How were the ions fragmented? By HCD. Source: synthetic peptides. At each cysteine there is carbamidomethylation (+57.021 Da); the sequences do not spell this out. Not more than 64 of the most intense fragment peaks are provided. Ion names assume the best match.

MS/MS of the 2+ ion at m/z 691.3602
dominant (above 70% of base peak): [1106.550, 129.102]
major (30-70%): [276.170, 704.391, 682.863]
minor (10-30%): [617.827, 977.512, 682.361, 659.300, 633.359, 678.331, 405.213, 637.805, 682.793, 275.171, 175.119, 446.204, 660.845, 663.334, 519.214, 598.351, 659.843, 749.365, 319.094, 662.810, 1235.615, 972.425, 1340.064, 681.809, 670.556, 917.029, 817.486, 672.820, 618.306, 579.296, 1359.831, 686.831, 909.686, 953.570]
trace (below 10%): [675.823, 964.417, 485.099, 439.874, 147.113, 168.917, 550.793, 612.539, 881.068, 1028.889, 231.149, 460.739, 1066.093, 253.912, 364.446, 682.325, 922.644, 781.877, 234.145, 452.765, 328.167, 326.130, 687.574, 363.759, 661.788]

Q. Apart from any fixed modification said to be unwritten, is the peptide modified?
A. Negative.

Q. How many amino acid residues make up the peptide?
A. Its length is 13 residues.

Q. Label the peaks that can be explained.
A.
y(1) +K: 147.11
y(3) +GA: 275.17
y(7): 633.36
y(8) +A: 704.39
y(9) +L: 817.49
y(10) +C: 977.51
y(11) +E: 1106.55
y(12)++ +K: 617.83
b(2) +FK: 276.17
b(3) +E: 405.21
b(5) +CL: 678.33
b(6) +A: 749.37
b(12): 1235.62
b(12)++: 618.31
y(1)-H2O: 129.10
prec-H2O++: 682.36

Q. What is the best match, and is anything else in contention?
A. FKECLAGTSLGAK, 99%

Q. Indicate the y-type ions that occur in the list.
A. y1, y3, y7, y8, y9, y10, y11 and y12.